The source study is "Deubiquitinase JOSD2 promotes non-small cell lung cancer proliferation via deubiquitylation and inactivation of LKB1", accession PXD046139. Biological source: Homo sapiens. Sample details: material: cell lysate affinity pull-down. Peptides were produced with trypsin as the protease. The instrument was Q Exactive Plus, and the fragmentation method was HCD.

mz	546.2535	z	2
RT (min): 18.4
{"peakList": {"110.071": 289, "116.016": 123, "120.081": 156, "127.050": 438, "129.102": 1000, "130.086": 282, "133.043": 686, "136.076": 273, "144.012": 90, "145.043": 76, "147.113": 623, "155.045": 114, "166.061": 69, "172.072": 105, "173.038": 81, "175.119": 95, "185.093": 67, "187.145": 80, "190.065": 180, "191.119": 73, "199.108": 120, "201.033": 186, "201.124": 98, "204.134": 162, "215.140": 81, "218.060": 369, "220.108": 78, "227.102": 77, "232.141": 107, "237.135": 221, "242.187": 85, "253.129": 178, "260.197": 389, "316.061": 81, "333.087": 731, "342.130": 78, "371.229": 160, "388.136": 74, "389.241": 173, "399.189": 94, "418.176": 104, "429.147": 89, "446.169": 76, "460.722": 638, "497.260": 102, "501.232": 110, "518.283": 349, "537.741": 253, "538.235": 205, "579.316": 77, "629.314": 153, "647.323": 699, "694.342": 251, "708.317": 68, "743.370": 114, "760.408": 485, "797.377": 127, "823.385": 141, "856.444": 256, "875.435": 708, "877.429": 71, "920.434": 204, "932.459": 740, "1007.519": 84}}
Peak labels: y1 +K = 147.113, y2 +G = 204.134, y5 +FVE = 579.316, y6 +D = 694.342, y7 +E = 823.385, y8 +P = 920.434, y8++ = 460.722, b2 +GN = 172.072, y1-H2O = 129.102, y1-NH3 = 130.086, b2-NH3 = 155.045, precursor-NH3++ = 537.741, internal PED = 342.130, imm F = 120.081
Likeliest peptide: GNPEDFVEGK
Reliability: secure, 99%
Modified residues: none
Monoisotopic mass: 1090.4931 Da
Mass error: -0.6 ppm
Intensity explained: 28%
Bonds covered: 6 of 9
Protein: 1-phosphatidylinositol 4,5-bisphosphate phosphodiesterase eta-1 (PLCH1, Q4KWH8)
Species: Homo sapiens
Neutral mass: 1090.492 Da
Stretches of unproven order: G1-N2, F6-E8